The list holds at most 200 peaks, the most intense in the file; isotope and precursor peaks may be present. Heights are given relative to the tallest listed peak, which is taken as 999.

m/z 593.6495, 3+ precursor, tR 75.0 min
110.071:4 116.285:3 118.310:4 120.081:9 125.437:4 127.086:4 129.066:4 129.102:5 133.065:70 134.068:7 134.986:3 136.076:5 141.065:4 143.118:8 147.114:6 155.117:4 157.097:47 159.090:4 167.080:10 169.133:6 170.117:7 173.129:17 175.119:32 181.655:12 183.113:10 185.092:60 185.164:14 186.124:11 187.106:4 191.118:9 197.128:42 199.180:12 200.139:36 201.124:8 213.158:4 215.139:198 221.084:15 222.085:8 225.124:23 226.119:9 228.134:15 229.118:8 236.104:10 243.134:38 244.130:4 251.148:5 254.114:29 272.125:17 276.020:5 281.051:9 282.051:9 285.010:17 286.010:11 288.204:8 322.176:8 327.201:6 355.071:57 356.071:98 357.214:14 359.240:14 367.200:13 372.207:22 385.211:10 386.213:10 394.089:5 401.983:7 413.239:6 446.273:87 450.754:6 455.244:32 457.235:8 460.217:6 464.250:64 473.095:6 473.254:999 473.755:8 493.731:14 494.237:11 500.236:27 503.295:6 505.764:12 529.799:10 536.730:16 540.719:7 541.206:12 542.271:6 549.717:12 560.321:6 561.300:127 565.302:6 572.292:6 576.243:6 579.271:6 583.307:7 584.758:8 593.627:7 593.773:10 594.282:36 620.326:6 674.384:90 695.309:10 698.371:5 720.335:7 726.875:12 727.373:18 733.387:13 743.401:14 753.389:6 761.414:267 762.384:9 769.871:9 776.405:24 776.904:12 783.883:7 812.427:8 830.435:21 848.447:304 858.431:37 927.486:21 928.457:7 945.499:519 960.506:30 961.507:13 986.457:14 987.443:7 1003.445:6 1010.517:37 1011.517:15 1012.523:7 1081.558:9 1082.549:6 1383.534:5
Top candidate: NLVGSVQAPHC(+57.02)ILNTR (confidence 0.90)
Modified residues: carbamidomethylation on C11 | Monoisotopic mass: 1777.9257 Da | Bonds covered: 8 of 15 | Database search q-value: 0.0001 | Observed mass: 1777.927 Da | Stretches of unproven order: N1-L2, G4-Q7, C11-I12, L13-T15
Fragment assignments: 1010.517 is y8, 200.139 is a2, 175.119 is y1, 776.405 is y6, 727.373 is y13++ 13C, 1011.517 is y8 13C, 228.134 is b2, 367.200 is b4-NH3, 726.875 is y13++, 505.764 is y8++, 1081.558 is y9, 457.235 is y7++, 1012.523 is y8 13C2, 327.201 is b3, 503.295 is y4, 110.071 is H immonium
Another precursor seems to contribute: ELPSSLDSALR (2+, m/z 594.32): 243.134 is b2, 288.204 is y2, 359.240 is y3, 446.273 is y4, 561.300 is y5, 674.384 is y6, 761.414 is y7, 848.447 is y8, 945.499 is y9

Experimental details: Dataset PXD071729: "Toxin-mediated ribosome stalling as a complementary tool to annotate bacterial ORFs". Sample from Mycobacterium tuberculosis H37Rv. Protein digestion was performed with trypsin. The spectra were recorded on Orbitrap Eclipse.